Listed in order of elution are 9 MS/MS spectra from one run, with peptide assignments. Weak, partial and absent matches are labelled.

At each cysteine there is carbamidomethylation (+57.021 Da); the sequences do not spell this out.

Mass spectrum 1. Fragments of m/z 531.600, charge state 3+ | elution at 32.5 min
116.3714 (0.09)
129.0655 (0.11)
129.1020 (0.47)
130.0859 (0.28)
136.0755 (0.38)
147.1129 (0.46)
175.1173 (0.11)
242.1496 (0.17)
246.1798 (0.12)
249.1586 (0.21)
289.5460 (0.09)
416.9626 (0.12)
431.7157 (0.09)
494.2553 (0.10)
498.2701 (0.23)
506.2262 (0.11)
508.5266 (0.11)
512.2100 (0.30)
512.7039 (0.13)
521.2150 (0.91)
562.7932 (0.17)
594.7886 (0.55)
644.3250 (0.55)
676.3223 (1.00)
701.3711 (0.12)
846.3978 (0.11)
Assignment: GAIYEGRPNGM[+15.9949]NAVK
Match probability: 90%
Chemical formula: C67H109N21O22S
Matched intensity: 62%
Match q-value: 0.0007
Protein match: NADP-dependent malic enzyme (Conversion of malate into pyruvate) (BATR1942_12395, A0ABN3ZC88)
Marked peaks:
- y12^2+, 676.3223
- y12-CH4SO^2+, 644.3250
- y11^2+, 594.7886
- y1-H2O, 129.1020
- y1, 147.1129
- imm(Y), 136.0755
- y1-NH3, 130.0859
- y11-CH4SO^2+, 562.7932
- b3, 242.1496
- y2, 246.1798
- y8, 846.3978
- b2, 129.0655

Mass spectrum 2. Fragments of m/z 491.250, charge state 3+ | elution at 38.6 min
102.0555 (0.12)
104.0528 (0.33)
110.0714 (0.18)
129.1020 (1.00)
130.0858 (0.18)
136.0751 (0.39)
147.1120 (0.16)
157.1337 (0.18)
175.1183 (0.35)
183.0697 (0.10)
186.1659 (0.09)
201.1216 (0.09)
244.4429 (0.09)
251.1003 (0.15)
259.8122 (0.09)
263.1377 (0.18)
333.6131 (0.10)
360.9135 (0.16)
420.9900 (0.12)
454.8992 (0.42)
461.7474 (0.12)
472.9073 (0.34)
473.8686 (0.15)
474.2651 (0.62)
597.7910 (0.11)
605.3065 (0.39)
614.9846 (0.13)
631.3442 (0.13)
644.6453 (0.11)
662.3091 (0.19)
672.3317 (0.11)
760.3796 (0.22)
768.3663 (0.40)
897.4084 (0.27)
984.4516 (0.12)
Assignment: KNFGKEYMGIER
Match probability: 99%
Chemical formula: C65H102N18O19S
Matched intensity: 36%
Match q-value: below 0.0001
Protein match: thioredoxin-dependent peroxiredoxin (BATR1942_01935, A0ABM5LUJ2)
Marked peaks:
- y4, 474.2651
- y6, 768.3663
- y5, 605.3065
- imm(Y), 136.0751
- y1, 175.1183
- imm(M), 104.0528
- y7, 897.4084
- imm(E), 102.0555

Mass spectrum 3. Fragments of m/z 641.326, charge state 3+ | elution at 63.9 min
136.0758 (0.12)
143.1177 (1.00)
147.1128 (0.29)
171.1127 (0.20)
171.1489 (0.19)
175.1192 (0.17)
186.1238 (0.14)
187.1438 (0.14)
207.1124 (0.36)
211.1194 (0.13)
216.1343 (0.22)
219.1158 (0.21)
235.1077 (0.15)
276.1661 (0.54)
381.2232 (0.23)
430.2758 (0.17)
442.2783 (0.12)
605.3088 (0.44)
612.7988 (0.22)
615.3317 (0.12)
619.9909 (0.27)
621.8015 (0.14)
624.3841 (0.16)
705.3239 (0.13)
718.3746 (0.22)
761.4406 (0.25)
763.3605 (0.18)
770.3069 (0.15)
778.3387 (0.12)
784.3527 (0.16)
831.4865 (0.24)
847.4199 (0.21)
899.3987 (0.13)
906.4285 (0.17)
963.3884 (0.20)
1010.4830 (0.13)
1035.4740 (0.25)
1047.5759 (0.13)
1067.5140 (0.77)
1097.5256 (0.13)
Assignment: ARPGDM[+15.9949]GFDVVHLNLHK
Match probability: 90%
Chemical formula: C84H132N26O24S
Matched intensity: 20%
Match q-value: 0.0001
Protein match: Probable glycine dehydrogenase (decarboxylating) subunit 2 (gcvPB, A0ABM5LYY3)
Marked peaks:
- y1, 147.1128
- precursor-CH4SO^3+, 619.9909
- y6, 761.4406
- y6^2+, 381.2232
- b9, 963.3884
- b14^2+, 763.3605
- y5, 624.3841
- b9-CH4SO, 899.3987
- b2-NH3, 211.1194

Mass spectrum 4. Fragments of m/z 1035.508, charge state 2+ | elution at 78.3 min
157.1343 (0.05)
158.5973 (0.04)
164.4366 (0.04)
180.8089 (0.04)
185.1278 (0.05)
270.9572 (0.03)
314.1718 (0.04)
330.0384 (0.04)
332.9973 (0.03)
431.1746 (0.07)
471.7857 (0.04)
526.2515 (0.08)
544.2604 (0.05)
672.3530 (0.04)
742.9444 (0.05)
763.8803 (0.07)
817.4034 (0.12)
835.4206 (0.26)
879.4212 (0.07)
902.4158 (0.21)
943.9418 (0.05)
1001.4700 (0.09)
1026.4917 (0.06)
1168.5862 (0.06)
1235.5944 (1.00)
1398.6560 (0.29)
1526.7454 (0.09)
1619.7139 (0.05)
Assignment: IAETEKYPHVTFFMSGGR
Match probability: 90%
Chemical formula: C94H140N24O27S
Matched intensity: 82%
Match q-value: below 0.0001
Protein match: 2,3-bisphosphoglycerate-independent phosphoglycerate mutase (gpmI, A0ABN3ZDW6)
Marked peaks:
- y11, 1235.5944
- y12, 1398.6560
- b7, 835.4206
- y8, 902.4158
- b7-H2O, 817.4034
- y13, 1526.7454
- b5-H2O, 526.2515
- y13^2+, 763.8803
- int(AETE), 431.1746
- precursor-H2O^2+, 1026.4917
- b10, 1168.5862
- b2, 185.1278
- a2, 157.1343
- b5, 544.2604
- b3, 314.1718
- b6, 672.3530

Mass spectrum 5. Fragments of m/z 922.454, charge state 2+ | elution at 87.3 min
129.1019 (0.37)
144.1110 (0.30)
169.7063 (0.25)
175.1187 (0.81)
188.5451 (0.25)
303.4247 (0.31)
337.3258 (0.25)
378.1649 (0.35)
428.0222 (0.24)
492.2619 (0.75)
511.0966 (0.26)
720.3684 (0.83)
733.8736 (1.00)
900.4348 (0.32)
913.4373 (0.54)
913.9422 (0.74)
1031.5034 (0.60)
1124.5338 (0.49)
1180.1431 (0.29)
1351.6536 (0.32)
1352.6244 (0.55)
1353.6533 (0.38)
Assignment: FTEVGYVGRDVESMVR
Match probability: 90%
Chemical formula: C80H126N22O26S
Matched intensity: 49%
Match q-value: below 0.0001
Protein match: ATP-dependent protease ATPase subunit HslU (hslU, A0ABM5LW89)
Marked peaks:
- y13^2+, 733.8736
- y6, 720.3684
- y1, 175.1187
- y4, 492.2619
- precursor-NH3^2+, 913.9422
- b10, 1124.5338
- b3, 378.1649

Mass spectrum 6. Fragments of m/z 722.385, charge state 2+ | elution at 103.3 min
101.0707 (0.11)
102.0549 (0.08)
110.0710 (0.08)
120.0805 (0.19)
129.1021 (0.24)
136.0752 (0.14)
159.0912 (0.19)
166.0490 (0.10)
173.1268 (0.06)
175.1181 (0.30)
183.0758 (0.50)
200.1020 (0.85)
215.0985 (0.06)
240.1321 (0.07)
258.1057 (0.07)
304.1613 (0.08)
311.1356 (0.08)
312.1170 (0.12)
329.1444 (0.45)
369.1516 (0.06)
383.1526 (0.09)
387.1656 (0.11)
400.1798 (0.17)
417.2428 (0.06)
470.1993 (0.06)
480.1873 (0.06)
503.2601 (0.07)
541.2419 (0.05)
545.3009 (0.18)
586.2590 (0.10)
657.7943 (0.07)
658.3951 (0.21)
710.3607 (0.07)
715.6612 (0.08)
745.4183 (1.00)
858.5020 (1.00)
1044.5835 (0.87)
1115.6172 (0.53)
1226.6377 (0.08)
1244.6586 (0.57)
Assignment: AQEAWLSIQLER
Match probability: 99%
Chemical formula: C64H102N18O20
Matched intensity: 83%
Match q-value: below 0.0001
Protein match: Peptidoglycan glycosyltransferase (Penicillin-binding proteins 1A and 1B) (BATR1942_09020, A0ABN3ZBA4)
Marked peaks:
- y6, 745.4183
- y7, 858.5020
- y8, 1044.5835
- b2, 200.1020
- y10, 1244.6586
- y9, 1115.6172
- b2-NH3, 183.0758
- b3, 329.1444
- y1, 175.1181
- imm(W), 159.0912
- y4, 545.3009
- b4, 400.1798
- b3-NH3, 312.1170
- imm(Q), 101.0707
- int(EAW), 387.1656
- b5, 586.2590
- b4-NH3, 383.1526
- y2, 304.1613
- imm(E), 102.0549
- b3-H2O, 311.1356
- y10-H2O, 1226.6377
- int(QE), 258.1057
- int(EAW-H2O), 369.1516
- y3, 417.2428

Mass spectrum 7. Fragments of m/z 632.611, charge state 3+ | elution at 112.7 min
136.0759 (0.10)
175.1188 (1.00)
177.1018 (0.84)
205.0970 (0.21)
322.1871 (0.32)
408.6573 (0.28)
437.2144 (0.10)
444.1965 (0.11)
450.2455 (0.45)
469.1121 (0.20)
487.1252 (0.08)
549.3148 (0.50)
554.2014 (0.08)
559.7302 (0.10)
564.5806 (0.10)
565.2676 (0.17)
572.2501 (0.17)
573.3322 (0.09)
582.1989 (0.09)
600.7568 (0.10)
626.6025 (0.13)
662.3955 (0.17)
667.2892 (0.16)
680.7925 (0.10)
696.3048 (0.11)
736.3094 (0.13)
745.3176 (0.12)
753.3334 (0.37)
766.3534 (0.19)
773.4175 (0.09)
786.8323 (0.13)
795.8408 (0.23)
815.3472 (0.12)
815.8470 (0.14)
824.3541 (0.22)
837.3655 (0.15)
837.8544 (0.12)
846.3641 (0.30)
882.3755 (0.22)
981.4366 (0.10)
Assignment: NEMMDTVTQYIFEM[+15.9949]K
Match probability: 35%
Also possible: NEMM[+15.9949]DTVTQYIFEMK, probability 15%; NEM[+15.9949]MDTVTQYIFEMK, probability 10%
Marked peaks for the first candidate:
- y14-H2O^2+, 882.3755
- precursor-H2O^3+, 626.6025
- imm(Y), 136.0759

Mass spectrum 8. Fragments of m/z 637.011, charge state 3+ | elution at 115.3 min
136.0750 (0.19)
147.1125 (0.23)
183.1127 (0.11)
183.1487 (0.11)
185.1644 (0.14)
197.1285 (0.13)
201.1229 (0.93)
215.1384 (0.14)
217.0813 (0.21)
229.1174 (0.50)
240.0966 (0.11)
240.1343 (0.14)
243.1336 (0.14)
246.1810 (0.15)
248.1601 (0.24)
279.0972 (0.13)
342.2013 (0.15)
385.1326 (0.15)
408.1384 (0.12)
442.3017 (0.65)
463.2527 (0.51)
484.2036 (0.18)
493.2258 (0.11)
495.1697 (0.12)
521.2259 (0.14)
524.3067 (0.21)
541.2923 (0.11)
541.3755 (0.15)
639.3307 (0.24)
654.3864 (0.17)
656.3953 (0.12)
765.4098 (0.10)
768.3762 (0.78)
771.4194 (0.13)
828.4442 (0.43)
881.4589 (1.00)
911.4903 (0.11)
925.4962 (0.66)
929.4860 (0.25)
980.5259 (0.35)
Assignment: EKSLTLEQVIEDYITK
Match probability: 90%
Chemical formula: C85H141N19O30
Matched intensity: 41%
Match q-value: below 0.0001
Protein match: L,D-carboxypeptidase (BATR1942_04170, A0ABM5LV58)
Marked peaks:
- y7, 881.4589
- y6, 768.3762
- y8, 980.5259
- b8, 929.4860
- y2, 248.1601
- y5, 639.3307
- y1, 147.1125
- y4, 524.3067
- imm(Y), 136.0750
- b6-H2O, 654.3864
- int(IEDY), 521.2259
- b2-H2O, 240.1343
- int(EDY), 408.1384
- b5-H2O, 541.2923
- int(DYIT), 493.2258
Likely co-fragmented peptide: DLLSEYDFPGDDVPVVK/3 at m/z 636.65, with b2 229.1174, y2 246.1810, b3 342.2013, y4 442.3017, y6 656.3953, y7 771.4194, y8 828.4442, y9 925.4962

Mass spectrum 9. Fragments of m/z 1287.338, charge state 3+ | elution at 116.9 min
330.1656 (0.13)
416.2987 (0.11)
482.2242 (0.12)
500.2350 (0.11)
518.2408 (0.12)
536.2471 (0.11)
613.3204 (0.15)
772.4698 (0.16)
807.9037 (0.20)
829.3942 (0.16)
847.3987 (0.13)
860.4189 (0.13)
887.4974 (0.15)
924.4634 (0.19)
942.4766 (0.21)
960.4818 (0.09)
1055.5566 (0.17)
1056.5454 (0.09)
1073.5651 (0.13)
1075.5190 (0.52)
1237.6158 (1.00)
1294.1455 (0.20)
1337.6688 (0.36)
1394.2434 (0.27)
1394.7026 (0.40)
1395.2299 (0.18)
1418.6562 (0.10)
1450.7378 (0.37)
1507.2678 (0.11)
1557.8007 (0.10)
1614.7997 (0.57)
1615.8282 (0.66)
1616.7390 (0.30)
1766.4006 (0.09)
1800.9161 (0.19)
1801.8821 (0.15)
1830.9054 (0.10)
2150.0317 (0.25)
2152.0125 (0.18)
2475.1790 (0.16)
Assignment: TVESTLDTILLSIPNIPHDSVPVGETEDDNIEIRK
Match probability: 90%
Chemical formula: C167H275N43O61
Matched intensity: 66%
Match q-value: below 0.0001
Protein match: Serine--tRNA ligase (serS, A0ABM5M3A6)
Marked peaks:
- y22^2+, 1237.6158
- y14, 1614.7997
- y19^2+, 1075.5190
- y26^2+, 1450.7378
- y24^2+, 1337.6688
- y19, 2150.0317
- b9-H2O, 942.4766
- y14^2+, 807.9037
- y23^2+, 1294.1455
- y16, 1800.9161
- b10-H2O, 1055.5566
- y6, 772.4698
- b8-H2O, 829.3942
- b6-H2O, 613.3204
- y7, 887.4974
- b3, 330.1656
- b8, 847.3987
- b10, 1073.5651
- b5, 518.2408
- y3, 416.2987
- y27^2+, 1507.2678
- int(PHDSV), 536.2471
- b5-H2O, 500.2350
- y12, 1418.6562
- y28^2+, 1557.8007
- b9, 960.4818

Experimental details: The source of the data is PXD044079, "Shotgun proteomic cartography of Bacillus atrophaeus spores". Organism(s): Bacillus atrophaeus ATCC 9372. Experimental condition: strain: ATCC 9372; material: spores; extract: SDS-PAGE single band, trypsin digest. The digesting enzyme was trypsin. Measurements were performed with Q Exactive HF as the instrument.